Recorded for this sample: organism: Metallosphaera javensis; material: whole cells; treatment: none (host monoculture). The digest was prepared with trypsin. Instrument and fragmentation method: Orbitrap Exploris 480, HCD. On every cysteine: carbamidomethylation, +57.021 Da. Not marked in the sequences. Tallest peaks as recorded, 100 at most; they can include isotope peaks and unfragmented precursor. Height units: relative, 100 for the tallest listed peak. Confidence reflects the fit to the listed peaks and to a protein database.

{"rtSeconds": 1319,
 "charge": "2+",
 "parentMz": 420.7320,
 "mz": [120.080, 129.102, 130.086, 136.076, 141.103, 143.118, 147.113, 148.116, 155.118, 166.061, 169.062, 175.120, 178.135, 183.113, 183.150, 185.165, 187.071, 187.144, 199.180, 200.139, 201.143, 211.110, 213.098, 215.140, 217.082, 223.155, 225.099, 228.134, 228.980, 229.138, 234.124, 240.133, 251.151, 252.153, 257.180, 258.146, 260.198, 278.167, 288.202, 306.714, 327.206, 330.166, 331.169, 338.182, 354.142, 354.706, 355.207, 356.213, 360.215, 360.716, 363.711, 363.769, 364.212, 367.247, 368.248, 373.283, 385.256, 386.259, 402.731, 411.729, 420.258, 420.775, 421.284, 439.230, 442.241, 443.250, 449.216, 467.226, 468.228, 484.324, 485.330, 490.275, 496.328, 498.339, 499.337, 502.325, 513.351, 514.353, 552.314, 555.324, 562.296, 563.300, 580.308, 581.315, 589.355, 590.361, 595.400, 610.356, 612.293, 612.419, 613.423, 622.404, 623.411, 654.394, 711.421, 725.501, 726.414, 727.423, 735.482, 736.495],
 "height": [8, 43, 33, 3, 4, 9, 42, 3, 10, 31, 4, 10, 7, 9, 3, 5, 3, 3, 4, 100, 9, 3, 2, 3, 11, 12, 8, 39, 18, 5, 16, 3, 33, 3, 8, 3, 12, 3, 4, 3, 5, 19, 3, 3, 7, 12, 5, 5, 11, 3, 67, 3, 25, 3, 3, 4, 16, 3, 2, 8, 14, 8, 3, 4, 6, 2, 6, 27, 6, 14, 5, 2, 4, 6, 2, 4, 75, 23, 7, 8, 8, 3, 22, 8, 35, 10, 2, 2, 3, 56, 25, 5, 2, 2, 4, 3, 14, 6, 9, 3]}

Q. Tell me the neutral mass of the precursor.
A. Computed: 839.449 Da. Method: (m/z − 1.00728) × 2.

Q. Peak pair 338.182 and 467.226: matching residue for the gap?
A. Taking the difference yields 129.044, in agreement with glutamate (E), residue mass 129.043.

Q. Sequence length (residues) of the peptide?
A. It has 7 residues.

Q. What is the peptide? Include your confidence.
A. HISENIK
Est. probability: 0.90

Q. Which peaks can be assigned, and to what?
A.
y1	147.113
y2	260.198
b2	251.151
b3	338.182
b4	467.226
y1-H2O	129.102
y1-NH3	130.086
b4-H2O	449.216
a2	223.155
a4	439.230
prec-H2O++	411.729
y1 iso1	148.116
b2 iso1	252.153
b4 iso1	468.228
Likely interfering peptide: IHSEILK (2+, m/z 420.25): y3 373.283, y4 502.325, b5 580.308, y5 589.355, y6 726.414